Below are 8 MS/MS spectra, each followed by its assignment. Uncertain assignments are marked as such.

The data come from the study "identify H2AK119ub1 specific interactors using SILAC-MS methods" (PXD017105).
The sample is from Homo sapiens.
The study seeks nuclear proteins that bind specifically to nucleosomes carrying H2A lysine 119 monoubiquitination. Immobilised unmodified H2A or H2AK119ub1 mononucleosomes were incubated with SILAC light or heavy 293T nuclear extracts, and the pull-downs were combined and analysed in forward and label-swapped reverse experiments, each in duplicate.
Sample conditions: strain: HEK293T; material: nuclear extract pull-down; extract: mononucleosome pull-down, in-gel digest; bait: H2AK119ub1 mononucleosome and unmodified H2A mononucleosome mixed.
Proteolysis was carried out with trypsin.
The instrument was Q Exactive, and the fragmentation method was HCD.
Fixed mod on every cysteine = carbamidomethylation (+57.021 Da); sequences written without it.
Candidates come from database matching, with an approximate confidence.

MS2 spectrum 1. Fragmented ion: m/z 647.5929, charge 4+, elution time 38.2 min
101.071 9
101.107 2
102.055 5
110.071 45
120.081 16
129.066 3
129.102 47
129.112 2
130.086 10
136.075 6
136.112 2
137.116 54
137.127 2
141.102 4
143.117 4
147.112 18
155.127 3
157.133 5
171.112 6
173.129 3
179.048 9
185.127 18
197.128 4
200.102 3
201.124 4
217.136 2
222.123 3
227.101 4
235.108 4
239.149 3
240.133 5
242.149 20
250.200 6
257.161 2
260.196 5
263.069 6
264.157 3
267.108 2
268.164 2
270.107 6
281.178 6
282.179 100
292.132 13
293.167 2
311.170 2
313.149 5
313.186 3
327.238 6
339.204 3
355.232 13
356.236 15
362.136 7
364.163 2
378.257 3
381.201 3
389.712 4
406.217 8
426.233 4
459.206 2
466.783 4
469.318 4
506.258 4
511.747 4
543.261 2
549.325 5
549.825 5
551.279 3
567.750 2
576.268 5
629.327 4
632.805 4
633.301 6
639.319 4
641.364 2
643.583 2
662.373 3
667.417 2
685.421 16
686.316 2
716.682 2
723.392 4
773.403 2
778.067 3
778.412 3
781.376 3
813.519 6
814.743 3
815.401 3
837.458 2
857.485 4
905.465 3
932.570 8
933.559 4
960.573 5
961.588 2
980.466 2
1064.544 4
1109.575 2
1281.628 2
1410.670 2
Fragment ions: 147.112 (y1 +K) | 260.196 (y2 +I) | 685.421 (y6) | 813.519 (y7 +K) | 960.573 (y8 +F) | 549.325 (y9^2 +H) | 662.373 (y11^2 +PE) | 905.465 (y15^2) | 257.161 (b2 +KQ) | 641.364 (b6) | 778.412 (b7 +H) | 389.712 (b7^2) | 511.747 (b9^2 +ED) | 576.268 (b10^2 +E) | 632.805 (b11^2 +L) | 543.261 (b14^3 +PEH) | 129.102 (y1-H2O) | 130.086 (y1-NH3) | 667.417 (y6-H2O) | 239.149 (b2-H2O) | 240.133 (b2-NH3) | 120.081 (b2-H2O^2) | 311.170 (b3-NH3) | 381.201 (b7-NH3^2) | 567.750 (b10-NH3^2) | 101.107 (a1) | 313.149 (PSQ internal) | 313.186 (QAL internal) | 355.232 (QLI internal) | 364.163 (PEH internal) | 426.233 (PSQL internal) | 639.319 (PEHFK internal) | 101.071 (imm. Q) | 102.055 (imm. E) | 110.071 (imm. H) | 549.825 (y9^2 13C)
Peptide: KQALAEHEDELPEHFKPSQLIK, almost certain, 99%
Modifications: none; Intensity explained: 39%; Source protein: Lysine-specific demethylase PHF2 (PHF2, O75151); Location: 412-433; Neutral mass: 2586.342 Da

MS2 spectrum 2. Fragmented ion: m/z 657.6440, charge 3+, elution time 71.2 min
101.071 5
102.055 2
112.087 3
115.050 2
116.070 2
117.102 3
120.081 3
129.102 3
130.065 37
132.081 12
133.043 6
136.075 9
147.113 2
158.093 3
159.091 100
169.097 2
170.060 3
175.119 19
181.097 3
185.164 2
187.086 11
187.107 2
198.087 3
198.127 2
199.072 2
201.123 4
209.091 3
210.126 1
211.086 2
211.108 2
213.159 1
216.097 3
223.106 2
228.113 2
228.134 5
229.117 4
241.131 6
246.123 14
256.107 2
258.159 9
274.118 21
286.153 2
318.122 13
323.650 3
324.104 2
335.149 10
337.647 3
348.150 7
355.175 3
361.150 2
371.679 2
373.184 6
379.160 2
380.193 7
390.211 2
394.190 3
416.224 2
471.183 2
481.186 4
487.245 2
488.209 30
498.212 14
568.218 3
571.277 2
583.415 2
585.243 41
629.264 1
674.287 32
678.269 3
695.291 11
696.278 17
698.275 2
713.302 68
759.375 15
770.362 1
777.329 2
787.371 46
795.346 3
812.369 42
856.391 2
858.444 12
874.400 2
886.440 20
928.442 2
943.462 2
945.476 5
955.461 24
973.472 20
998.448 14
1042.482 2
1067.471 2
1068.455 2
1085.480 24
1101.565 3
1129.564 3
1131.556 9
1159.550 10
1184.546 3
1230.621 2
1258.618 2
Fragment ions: 175.119 (y1 +R) | 335.149 (y2 +C) | 498.212 (y3 +Y) | 585.243 (y4 +S) | 713.302 (y5 +Q) | 812.369 (y6 +V) | 998.448 (y7 +W) | 1085.480 (y8 +S) | 1184.546 (y9 +V) | 258.159 (b2 +TR) | 373.184 (b3 +D) | 488.209 (b4 +D) | 674.287 (b5 +W) | 337.647 (b5^2) | 787.371 (b6 +L) | 394.190 (b6^2) | 886.440 (b7 +V) | 973.472 (b8 +S) | 1159.550 (b9 +W) | 1258.618 (b10 +V) | 158.093 (y1-NH3) | 318.122 (y2-NH3) | 481.186 (y3-NH3) | 568.218 (y4-NH3) | 695.291 (y5-H2O) | 696.278 (y5-NH3) | 348.150 (y5-H2O^2) | 795.346 (y6-NH3) | 1067.471 (y8-H2O) | 1068.455 (y8-NH3) | 241.131 (b2-NH3) | 355.175 (b3-H2O) | 471.183 (b4-NH3) | 955.461 (b8-H2O) | 571.277 (b9-H2O^2) | 759.375 (a6) | 858.444 (a7) | 945.476 (a8) | 1131.556 (a9) | 1230.621 (a10) | 169.097 (VS-H2O internal) | 185.164 (LV-CO internal) | 187.107 (VS internal) | 198.087 (QS-H2O internal) | 213.159 (LV internal) | 216.097 (QS internal) | 228.134 (VQ internal) | 246.123 (SW-CO internal) | 256.107 (SW-H2O internal) | 274.118 (SW internal) | 286.153 (WV internal) | 361.150 (QSY-H2O internal) | 379.160 (QSY internal) | 101.071 (imm. Q) | 112.087 (imm. R-NH3) | 133.043 (imm. C(cam)) | 136.075 (imm. Y) | 159.091 (imm. W)
Peptide: TRDDWLVSWVQSYCR, almost certain, 99%
Modifications: only the fixed ones; Intensity explained: 83%; Source protein: DNA-dependent protein kinase catalytic subunit (PRKDC, P78527); Location: 3268-3282; Neutral mass: 1969.910 Da

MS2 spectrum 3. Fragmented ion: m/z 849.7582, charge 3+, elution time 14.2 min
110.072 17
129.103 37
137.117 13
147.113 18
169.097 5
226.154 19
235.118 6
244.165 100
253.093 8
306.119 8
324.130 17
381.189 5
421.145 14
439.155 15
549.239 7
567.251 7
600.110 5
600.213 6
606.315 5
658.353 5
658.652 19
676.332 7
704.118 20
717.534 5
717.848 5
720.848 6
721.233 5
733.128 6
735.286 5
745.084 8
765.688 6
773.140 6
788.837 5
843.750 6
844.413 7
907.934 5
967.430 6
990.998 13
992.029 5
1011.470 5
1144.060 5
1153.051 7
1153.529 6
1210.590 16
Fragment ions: 147.113 (y1 +K) | 244.165 (y2 +P) | 1210.590 (y12) | 990.998 (y20^2) | 324.130 (b3 +EGH) | 439.155 (b4 +D) | 567.251 (b5 +K) | 717.848 (b14^2) | 129.103 (y1-H2O) | 226.154 (y2-H2O) | 306.119 (b3-H2O) | 421.145 (b4-H2O) | 549.239 (b5-H2O) | 843.750 (parent-H2O^3) | 235.118 (PH internal) | 253.093 (HD internal) | 381.189 (HDK internal) | 110.072 (imm. H)
Peptide: EGHDKPVFNGAGKPHSSTSSPSVPK, highly likely, 90%
Modifications: none; Intensity explained: 64%; Source protein: Protein SPT2 homolog (SPTY2D1, Q68D10); Location: 302-326; Neutral mass: 2546.253 Da

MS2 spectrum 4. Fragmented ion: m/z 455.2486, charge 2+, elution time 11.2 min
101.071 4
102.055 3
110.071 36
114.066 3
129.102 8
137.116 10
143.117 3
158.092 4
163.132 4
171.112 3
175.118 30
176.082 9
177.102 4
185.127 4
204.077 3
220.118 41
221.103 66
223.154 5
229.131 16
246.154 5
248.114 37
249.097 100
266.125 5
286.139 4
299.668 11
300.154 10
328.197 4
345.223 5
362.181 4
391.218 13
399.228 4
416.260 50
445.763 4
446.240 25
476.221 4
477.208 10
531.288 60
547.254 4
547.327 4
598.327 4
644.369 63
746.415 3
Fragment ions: 175.118 (y1 +R) | 246.154 (y2 +A) | 345.223 (y3 +V) | 416.260 (y4 +A) | 531.288 (y5 +D) | 644.369 (y6 +I) | 391.218 (y7^2 +H) | 266.125 (b2 +QH) | 158.092 (y1-NH3) | 229.131 (y2-NH3) | 328.197 (y3-NH3) | 248.114 (b2-H2O) | 249.097 (b2-NH3) | 362.181 (b3-NH3) | 476.221 (b4-H2O) | 477.208 (b4-NH3) | 101.071 (a1) | 446.240 (parent-H2O^2) | 143.117 (AV-CO internal) | 171.112 (AV internal) | 286.139 (DAV internal) | 300.154 (IDA internal) | 110.071 (imm. H)
Peptide: QHIDAVAR, almost certain, 99%
Modifications: none; Intensity explained: 72%; Source protein: ATP-dependent RNA helicase DDX24 (DDX24, Q9GZR7); Location: 405-412; Neutral mass: 908.483 Da

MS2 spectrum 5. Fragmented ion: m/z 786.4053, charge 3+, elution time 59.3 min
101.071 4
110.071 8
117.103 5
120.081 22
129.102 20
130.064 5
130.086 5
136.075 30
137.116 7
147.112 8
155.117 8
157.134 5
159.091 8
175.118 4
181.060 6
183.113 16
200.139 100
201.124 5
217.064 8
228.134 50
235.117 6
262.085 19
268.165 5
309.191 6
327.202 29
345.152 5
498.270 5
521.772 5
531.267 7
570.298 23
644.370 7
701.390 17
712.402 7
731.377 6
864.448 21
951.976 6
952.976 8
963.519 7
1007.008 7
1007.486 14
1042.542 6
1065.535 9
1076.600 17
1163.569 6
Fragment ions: 147.112 (y1 +K) | 644.370 (y7) | 701.390 (y8 +G) | 864.448 (y9 +Y) | 963.519 (y10 +V) | 1076.600 (y11 +L) | 712.402 (y14^2 +PHL) | 951.976 (y18^2) | 1065.535 (y20^2 +VQ) | 228.134 (b2 +NL) | 327.202 (b3 +V) | 129.102 (y1-H2O) | 130.086 (y1-NH3) | 1007.008 (y19-H2O^2) | 1007.486 (y19-NH3^2) | 309.191 (b3-H2O) | 200.139 (a2) | 235.117 (PH internal) | 101.071 (imm. Q) | 110.071 (imm. H) | 120.081 (imm. F) | 136.075 (imm. Y)
Peptide: NLVQCGDFPHLLVYGPSGAGKK, highly likely, 90%
Modifications: only the fixed ones; Intensity explained: 70%; Source protein: Replication factor C subunit 3 (RFC3, P40938); Location: 28-49; Neutral mass: 2356.194 Da

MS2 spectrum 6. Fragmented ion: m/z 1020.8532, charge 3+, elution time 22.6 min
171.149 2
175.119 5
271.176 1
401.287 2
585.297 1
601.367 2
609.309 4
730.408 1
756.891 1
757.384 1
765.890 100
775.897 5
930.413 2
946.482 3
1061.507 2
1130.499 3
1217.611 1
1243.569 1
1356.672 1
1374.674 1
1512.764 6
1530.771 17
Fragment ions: 1530.771 (b12) | 765.890 (b12^2) | 1512.764 (b12-H2O) | 756.891 (b12-H2O^2) | 757.384 (b12-NH3^2)
Peptide: CHINVYPHKQRPLEKPDGLDVSDQSK, about even, 40%
Neutral mass: 3059.538 Da

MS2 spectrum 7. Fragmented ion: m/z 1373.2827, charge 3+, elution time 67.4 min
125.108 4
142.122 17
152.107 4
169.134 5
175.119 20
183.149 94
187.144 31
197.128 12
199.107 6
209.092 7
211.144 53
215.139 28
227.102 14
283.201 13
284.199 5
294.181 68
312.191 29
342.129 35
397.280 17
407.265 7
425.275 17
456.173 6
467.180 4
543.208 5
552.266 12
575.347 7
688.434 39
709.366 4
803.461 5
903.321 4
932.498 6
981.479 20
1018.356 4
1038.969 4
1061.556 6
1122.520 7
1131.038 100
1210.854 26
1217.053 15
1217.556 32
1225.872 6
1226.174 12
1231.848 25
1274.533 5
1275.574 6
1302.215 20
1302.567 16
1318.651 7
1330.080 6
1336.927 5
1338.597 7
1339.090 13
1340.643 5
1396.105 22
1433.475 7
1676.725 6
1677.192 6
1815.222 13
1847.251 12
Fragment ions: 175.119 (y1 +R) | 575.347 (y5) | 688.434 (y6 +I) | 803.461 (y7 +D) | 932.498 (y8 +E) | 1061.556 (y9 +E) | 1318.651 (y11 +EQ) | 981.479 (y16^2) | 1131.038 (y19^2 +PSD) | 1217.053 (y21^2 +GD) | 1338.597 (y23^2 +QD) | 1396.105 (y24^2 +D) | 1676.725 (y29^2) | 215.139 (b2 +LT) | 312.191 (b3 +P) | 425.275 (b4 +L) | 1122.520 (y19-NH3^2) | 1330.080 (y23-NH3^2) | 197.128 (b2-H2O) | 294.181 (b3-H2O) | 407.265 (b4-H2O) | 187.144 (a2) | 284.199 (a3) | 397.280 (a4) | 183.149 (PL-CO internal) | 199.107 (TP internal) | 209.092 (PE-H2O internal) | 211.144 (PL internal) | 227.102 (PE internal) | 342.129 (PED internal) | 456.173 (PEDN internal) | 552.266 (PLPED internal) | 1217.556 (y21^2 13C) | 1339.090 (y23^2 13C)
Peptide: LTPLPEDNSM(+15.99)NVDQDGDPSDRMEVQEQEEDISSLIR, highly likely, 90%
Modifications: oxidation on M10; Intensity explained: 77%; Source protein: DNA-dependent protein kinase catalytic subunit (PRKDC, P78527); Location: 3197-3232; Neutral mass: 4116.826 Da

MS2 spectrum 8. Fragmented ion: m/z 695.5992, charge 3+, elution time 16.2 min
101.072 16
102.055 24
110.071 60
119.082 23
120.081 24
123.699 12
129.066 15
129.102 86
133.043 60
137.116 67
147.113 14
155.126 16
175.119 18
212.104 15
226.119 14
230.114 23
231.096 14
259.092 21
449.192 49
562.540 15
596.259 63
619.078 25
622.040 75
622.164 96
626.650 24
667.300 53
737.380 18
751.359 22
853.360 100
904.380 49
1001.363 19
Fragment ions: 175.119 (y1 +R) | 449.192 (y3 +NC) | 596.259 (y4 +F) | 667.300 (y5 +A) | 853.360 (y7 +GE) | 230.114 (b2 +TQ) | 1001.363 (b8) | 212.104 (b2-H2O) | 101.072 (imm. Q) | 102.055 (imm. E) | 110.071 (imm. H) | 120.081 (imm. F) | 133.043 (imm. C(cam))
Peptide: TQETHECDACGEAFNCR, highly likely, 90%
Modifications: only the fixed ones; Intensity explained: 46%; Source protein: Zinc finger protein 189 (ZNF189, O75820); Location: 595-611; Neutral mass: 2083.776 Da